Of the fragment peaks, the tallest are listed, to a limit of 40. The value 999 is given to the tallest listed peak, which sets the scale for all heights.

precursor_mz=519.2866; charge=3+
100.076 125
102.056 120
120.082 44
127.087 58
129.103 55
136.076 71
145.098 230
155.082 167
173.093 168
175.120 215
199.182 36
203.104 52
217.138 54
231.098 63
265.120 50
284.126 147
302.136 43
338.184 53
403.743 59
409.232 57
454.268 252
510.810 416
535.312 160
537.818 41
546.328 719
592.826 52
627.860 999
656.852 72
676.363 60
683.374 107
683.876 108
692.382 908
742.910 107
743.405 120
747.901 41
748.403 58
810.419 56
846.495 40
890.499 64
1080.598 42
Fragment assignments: 175.120: y1+, 409.232: y3+, 403.743: y7++, 454.268: y8++, 510.810: y9++, 546.328: y10++, 627.860: y11++, 692.382: y12++, 742.910: y13++, 173.093: b2+, 302.136: b3+, 676.363: y6-NH3+, 890.499: y8-NH3+, 537.818: y10-NH3++, 683.374: y12-H2O++, 155.082: b2-H2O+, 284.126: b3-H2O+, 145.098: a2+, 203.104: internal TE-CO, 231.098: internal TE, 102.056: imm(E), 136.076: imm(Y), 683.876: y12-H2O++ 13C
Peptide matches:
  ATEYALTLAGRPHR, probability 0.99
Modified residues: none
Molecular formula: C68H110N22O20
Explained intensity: 82%
Backbone bonds with an ion: 9 of 13
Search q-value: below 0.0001
From protein: Glucose-6-phosphate isomerase (pgi, A0A8S0XBH7)
Location: 382-395
Precursor neutral mass: 1554.838 Da

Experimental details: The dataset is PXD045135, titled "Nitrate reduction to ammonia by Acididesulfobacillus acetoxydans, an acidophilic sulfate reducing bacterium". Source species: Acididesulfobacillus acetoxydans. Sample details: strain: DSM 29876; material: cells; medium: anoxic basal medium with glycerol and yeast extract; time: mid-exponential phase; treatment: nitrate as electron acceptor (20 mM nitrate). The proteins had been digested by trypsin. MS2 spectra: HCD, acquired on Orbitrap Exploris 480.